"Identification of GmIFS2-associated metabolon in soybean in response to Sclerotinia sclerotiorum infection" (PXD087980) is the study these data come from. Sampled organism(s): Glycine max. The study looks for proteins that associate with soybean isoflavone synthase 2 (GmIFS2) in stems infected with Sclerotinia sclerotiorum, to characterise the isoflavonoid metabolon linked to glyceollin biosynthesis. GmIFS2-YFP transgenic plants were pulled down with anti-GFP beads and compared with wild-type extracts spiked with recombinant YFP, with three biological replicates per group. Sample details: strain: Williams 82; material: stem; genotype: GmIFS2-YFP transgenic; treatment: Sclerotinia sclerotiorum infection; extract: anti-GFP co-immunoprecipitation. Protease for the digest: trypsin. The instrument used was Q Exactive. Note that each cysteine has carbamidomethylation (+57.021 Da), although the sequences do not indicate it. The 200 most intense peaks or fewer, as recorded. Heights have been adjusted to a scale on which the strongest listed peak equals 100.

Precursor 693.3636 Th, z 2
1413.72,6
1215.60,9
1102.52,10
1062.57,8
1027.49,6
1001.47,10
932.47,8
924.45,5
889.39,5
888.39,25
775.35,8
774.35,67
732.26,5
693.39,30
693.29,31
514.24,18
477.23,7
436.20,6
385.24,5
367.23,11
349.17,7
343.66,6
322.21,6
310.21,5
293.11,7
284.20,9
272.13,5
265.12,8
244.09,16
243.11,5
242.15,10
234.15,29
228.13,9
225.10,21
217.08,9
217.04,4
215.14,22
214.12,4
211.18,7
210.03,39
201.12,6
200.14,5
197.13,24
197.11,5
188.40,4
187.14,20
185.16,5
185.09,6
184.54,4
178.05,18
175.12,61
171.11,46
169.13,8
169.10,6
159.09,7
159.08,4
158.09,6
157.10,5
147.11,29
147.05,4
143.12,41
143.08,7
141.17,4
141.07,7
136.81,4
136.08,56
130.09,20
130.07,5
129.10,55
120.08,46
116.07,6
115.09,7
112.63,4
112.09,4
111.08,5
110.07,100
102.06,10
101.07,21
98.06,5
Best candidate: GLLTLNPYHSDR (confident, 99%)
Formula: C61H96N18O19
Monoisotopic mass: 1384.7099 Da
Precursor mass error: +2.0 ppm
Cleavages seen: 7 of 11
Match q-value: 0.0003
Measured neutral mass: 1384.713 Da
Order not shown by the fragments: G1-L2, P7-Y8, H9-D11
Annotated peaks: [(110.07, "Imm-H"), (111.08, "Imm-H 13C"), (112.09, "Imm-R-NH3"), (136.08, "Imm-Y"), (143.12, "a(2)"), (158.09, "y(1)-NH3"), (171.11, "b(2)"), (175.12, "y(1)"), (187.14, "internal LT-CO"), (197.13, "internal LT-H2O"), (200.14, "internal LN-CO"), (215.14, "internal LT"), (225.10, "internal HS"), (228.13, "internal LN"), (284.20, "b(3)"), (367.23, "b(4)-H2O"), (385.24, "b(4)"), (436.20, "y(7)-NH3^2+"), (514.24, "y(4)"), (774.35, "y(6)"), (775.35, "y(6) 13C"), (888.39, "y(7)"), (889.39, "y(7) 13C"), (1001.47, "y(8)"), (1102.52, "y(9)"), (1215.60, "y(10)")]